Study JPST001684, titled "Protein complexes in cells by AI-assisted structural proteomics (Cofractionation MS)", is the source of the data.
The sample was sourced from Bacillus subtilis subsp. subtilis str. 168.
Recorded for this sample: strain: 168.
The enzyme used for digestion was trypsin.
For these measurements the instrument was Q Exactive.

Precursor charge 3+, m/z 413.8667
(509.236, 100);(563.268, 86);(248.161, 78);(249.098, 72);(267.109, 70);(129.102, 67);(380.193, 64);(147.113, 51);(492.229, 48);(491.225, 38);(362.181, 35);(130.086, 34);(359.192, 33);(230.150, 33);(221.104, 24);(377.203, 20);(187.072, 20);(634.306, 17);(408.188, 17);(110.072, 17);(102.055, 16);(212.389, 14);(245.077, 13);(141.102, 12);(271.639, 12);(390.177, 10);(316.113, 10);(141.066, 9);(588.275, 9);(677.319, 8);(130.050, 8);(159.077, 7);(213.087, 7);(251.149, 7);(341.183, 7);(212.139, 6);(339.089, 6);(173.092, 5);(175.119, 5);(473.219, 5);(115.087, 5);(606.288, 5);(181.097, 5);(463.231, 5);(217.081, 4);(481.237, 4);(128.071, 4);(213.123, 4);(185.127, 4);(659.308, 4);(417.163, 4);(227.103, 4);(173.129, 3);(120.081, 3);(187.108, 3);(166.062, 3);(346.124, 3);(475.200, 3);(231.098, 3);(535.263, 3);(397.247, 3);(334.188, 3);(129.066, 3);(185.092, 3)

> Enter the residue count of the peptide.
A total of 11 residues.

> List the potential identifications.
EHLEPAADETK, 0.99

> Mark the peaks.
m/z 102.055: a(1)
m/z 110.072: imm. H
m/z 129.102: y(1)-H2O
m/z 130.086: y(1)-NH3
m/z 147.113: y(1)
m/z 159.077: AD-CO internal
m/z 187.072: AD internal
m/z 213.087: ET-H2O internal
m/z 217.081: DE-CO internal
m/z 227.103: EP internal
m/z 230.150: y(2)-H2O
m/z 231.098: ET internal
m/z 245.077: DE internal
m/z 248.161: y(2)
m/z 249.098: b(2)-H2O
m/z 251.149: HL internal
m/z 267.109: b(2)
m/z 316.113: ADE internal
m/z 346.124: DET internal
m/z 359.192: y(3)-H2O
m/z 362.181: b(3)-H2O
m/z 377.203: y(3)
m/z 380.193: b(3)
m/z 408.188: precursor-NH3+++
m/z 417.163: ADET internal
m/z 475.200: y(4)-NH3
m/z 481.237: a(4)
m/z 491.225: b(4)-H2O
m/z 492.229: y(4)
m/z 509.236: b(4)
m/z 563.268: y(5)
m/z 588.275: b(5)-H2O
m/z 606.288: b(5)
m/z 634.306: y(6)
m/z 677.319: b(6)

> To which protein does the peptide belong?
Penicillin V acylase (yxeI, P54948), residues 236 to 246.

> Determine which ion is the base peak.
For m/z 509.236, the assignment is b(4): the first 4 residues (EHLE), charge 1+.

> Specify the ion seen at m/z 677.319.
m/z 677.319 = b(6); the first 6 residues (EHLEPA), charge 1+.